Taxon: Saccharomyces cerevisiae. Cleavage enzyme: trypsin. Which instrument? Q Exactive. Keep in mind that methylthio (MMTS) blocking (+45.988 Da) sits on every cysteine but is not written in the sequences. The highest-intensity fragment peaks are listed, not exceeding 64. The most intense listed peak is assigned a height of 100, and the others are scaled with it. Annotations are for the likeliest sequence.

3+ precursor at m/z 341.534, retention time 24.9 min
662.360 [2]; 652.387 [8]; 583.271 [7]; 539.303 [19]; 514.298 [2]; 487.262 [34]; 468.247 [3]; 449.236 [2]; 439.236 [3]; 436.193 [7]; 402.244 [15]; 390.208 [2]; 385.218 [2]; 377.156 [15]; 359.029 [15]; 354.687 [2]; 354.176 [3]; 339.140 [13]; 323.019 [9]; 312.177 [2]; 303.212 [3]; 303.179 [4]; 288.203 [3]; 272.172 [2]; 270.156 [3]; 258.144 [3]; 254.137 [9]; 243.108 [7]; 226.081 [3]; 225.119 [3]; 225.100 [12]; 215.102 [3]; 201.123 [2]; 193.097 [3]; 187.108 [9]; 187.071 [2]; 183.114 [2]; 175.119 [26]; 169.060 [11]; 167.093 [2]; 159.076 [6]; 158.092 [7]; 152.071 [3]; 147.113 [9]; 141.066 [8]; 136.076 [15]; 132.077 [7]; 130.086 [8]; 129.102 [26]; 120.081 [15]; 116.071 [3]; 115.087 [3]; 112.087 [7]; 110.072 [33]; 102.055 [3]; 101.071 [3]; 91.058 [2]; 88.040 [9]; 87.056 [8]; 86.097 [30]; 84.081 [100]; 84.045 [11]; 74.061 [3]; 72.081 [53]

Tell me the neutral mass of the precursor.
1021.580 Da, which is the difference m/z − 1.00728 multiplied by 3.

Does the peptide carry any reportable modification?
No, nothing to report.

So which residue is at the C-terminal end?
Arginine (R)

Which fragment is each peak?
* 175.119 = y1+
* 288.203 = y2+
* 402.244 = y3+
* 539.303 = y4+
* 270.156 = y4++
* 652.387 = y5+
* 158.092 = y1-NH3+
* 385.218 = y3-NH3+
* 439.236 = y7-NH3++
* 354.176 = b3-NH3+
* 84.045 = Q-NH3 immonium
* 84.081 = K-NH3 immonium
* 86.097 = L/I immonium
* 87.056 = N immonium
* 101.071 = Q immonium
* 110.072 = H immonium
* 112.087 = R-NH3 immonium

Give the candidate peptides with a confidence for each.
1. KNQLHNLR (near certain, 99%)

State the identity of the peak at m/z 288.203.
m/z 288.203 is y2+: the last 2 residues (LR), charge 1+.

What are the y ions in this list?
y1, y2, y3, y4 and y5.

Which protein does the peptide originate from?
Initiation-specific alpha-1,6-mannosyltransferase (OCH1, P31755), residues 74 to 81.